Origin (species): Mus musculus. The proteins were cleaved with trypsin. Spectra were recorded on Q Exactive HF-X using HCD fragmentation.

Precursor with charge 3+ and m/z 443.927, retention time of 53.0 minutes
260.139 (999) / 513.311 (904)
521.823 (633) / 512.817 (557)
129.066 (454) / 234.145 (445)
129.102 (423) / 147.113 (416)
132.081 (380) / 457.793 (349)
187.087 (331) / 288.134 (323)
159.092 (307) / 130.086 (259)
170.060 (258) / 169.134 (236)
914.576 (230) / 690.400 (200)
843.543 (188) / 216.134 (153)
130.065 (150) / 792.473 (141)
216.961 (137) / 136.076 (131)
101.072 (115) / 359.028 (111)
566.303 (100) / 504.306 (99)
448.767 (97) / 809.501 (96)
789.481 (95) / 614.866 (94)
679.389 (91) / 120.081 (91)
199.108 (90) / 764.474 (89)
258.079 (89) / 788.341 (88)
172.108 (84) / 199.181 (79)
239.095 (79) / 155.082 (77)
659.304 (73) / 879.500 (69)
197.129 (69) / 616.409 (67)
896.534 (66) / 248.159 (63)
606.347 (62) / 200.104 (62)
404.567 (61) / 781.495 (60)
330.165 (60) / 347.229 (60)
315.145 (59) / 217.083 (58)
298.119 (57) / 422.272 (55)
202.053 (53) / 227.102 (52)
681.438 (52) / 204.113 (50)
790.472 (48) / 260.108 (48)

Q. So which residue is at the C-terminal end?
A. Lysine (K)

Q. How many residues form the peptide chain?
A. 11 amino acid residues.

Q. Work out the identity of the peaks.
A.
y(1) 147.11
y(2) 234.15
y(3) 347.23
y(5) 616.41
y(7) 843.54
y(7)(2+) 422.27
y(8) 914.58
y(8)(2+) 457.79
y(9)(2+) 521.82
y(10)(2+) 614.87
b(2) 288.13
y(1)-H2O 129.10
y(1)-NH3 130.09
y(2)-H2O 216.13
y(9)-H2O(2+) 512.82
y(9)-NH3(2+) 513.31
y(10)-NH3(2+) 606.35
a(2) 260.14
int QA-CO 172.11
int QA 200.10
int WQ 315.15
imm. Q 101.07
imm. W 159.09

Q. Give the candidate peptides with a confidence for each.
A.
1. TWQANLRLISK 99%

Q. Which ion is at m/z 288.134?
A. At m/z 288.134: b(2), corresponding to the first 2 residues (TW), charge 1+.

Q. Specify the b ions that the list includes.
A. b2.

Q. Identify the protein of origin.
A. Eukaryotic translation initiation factor 4E (Eif4e, P63073), residues 55 to 65.

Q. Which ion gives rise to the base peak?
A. What appears at m/z 260.139 is a(2), namely the first 2 residues (TW), charge 1+, minus CO.